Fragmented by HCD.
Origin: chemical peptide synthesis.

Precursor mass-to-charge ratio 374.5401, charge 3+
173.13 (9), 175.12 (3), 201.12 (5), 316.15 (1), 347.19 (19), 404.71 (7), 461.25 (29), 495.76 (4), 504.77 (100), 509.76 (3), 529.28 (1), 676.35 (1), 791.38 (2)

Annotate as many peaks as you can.
y1 at 175.12 | y5^2 at 347.19 | y6^2 at 404.71 | y7^2 at 461.25 | y8^2 at 504.77 | b2 at 201.12 | y4-17 at 529.28 | y5-17 at 676.35 | y8-18^2 at 495.76 | a2 at 173.13 | internal SLD at 316.15

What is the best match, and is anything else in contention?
{"ISLDFNTRR": "99%"}